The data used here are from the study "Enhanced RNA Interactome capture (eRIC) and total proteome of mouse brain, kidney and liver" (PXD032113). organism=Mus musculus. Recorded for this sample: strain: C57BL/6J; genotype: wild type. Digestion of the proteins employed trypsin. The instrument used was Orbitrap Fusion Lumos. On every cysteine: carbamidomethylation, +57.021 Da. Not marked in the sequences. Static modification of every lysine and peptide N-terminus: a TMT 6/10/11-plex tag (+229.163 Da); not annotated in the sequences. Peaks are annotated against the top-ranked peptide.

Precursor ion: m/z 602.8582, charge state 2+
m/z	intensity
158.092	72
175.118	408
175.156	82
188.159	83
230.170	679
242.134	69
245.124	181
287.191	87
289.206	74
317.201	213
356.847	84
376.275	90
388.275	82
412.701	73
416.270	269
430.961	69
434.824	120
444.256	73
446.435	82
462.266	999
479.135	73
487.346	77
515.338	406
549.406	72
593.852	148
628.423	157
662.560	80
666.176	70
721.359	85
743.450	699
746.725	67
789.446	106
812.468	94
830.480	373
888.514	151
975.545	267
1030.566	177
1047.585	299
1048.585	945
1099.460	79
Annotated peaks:
y1: 175.12
y4: 462.27
y7: 789.45
y8: 888.51
b1: 317.20
b2: 416.27
b3: 515.34
b4: 628.42
b5: 743.45
b6: 830.48
y1-17: 158.09
y2-17: 245.12
y4-18: 444.26
b6-18: 812.47
a1: 289.21
a2: 388.28
a3: 487.35
precursor-18(2+): 593.85
whole tag: 230.17
Top candidate: SVVIDSLSR, secure, 99%
Formula: C49[13C]4H94N13[15N]O17
Monoisotopic mass: 1203.7026 Da
Backbone bonds with an ion: 7 of 8
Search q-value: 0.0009
Source protein: Laminin subunit alpha-3 (Lama3, Q61789)
Location: 1000-1008
Measured neutral mass: 1203.702 Da
Residues the ladder does not order: L7-S8